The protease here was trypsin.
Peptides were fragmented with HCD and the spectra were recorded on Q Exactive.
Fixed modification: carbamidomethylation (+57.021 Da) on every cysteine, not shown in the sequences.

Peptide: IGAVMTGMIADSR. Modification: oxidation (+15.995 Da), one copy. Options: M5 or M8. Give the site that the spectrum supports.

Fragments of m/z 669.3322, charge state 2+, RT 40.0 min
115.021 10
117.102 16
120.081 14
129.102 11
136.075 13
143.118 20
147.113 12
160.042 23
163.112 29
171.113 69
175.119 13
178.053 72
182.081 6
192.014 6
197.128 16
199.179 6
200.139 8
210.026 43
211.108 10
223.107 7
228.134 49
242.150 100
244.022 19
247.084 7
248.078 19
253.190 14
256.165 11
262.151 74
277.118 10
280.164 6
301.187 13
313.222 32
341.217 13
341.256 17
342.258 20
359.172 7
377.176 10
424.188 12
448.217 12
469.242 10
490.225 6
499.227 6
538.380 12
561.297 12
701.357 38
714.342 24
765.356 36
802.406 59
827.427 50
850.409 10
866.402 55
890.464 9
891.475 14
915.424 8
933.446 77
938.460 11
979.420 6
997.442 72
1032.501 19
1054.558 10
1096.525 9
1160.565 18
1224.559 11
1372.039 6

Take y7 at 765.356 and y8 at 866.402: this evidence fits M8 and not M5. site: M8 | peptide: IGAVMTGM[Oxidation]IADSR.

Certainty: 99%
Ion assignments:
242.150,b3
933.446,y9-CH4SO
262.151,y2
997.442,y9
171.113,b2
802.406,y8-CH4SO
866.402,y8
228.134,internal-GAV
701.357,y7-CH4SO
765.356,y7
313.222,a4
143.118,a2
1160.565,y12-CH4SO
341.217,b4
175.119,y1
561.297,y5
448.217,y4
1224.559,y12
377.176,y3
890.464,b9
1096.525,y10
359.172,y3-H2O
979.420,y9-H2O
499.227,y9²⁺
490.225,y9-H2O²⁺